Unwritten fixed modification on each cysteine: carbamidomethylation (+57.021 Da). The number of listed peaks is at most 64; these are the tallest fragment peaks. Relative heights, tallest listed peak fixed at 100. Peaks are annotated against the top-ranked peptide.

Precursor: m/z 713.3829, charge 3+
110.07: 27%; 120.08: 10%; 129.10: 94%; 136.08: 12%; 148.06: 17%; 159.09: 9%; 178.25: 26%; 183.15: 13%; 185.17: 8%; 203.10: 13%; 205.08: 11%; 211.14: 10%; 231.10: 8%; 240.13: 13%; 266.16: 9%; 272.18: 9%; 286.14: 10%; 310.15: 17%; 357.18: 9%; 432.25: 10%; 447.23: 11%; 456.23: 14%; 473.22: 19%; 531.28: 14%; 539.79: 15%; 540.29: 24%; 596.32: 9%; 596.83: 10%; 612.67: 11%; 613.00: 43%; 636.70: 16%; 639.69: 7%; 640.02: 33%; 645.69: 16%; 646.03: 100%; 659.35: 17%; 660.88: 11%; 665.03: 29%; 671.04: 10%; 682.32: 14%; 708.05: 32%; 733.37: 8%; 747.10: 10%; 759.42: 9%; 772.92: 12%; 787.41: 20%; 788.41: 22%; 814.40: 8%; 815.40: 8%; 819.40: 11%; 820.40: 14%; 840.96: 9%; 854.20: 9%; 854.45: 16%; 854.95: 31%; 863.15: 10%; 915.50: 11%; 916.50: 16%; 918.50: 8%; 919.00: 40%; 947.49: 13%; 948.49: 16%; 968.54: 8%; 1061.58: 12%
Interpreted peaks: Imm-H = 110.07 | Imm-Y = 136.08 | y1+ = 148.06 | y2+ = 205.08 | y3-H2O+ = 286.14 | y4+ = 432.25 | b9++ = 539.79 | b6+ = 659.35 | b7+ = 787.41 | y7+ = 819.40 | b8+ = 915.50 | y8+ = 947.49
Proposed peptides:
- SSRQSIQKYIKSHYKVGE [99%]
Molecular formula: C94H152N28O29 | Calculated monoisotopic mass: 2137.1280 Da | Share of listed intensity explained: 16% | Organism: Homo sapiens | Termini: one end was not made by the enzyme

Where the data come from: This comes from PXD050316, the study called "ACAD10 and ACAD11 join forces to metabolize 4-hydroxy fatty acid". Sample organism: Homo sapiens. The sample: material: cell lysate affinity pull-down; extract: anti-HA pull-down. Cleaved with Glu-C. Recorded with HCD fragmentation (instrument: Orbitrap Fusion Lumos).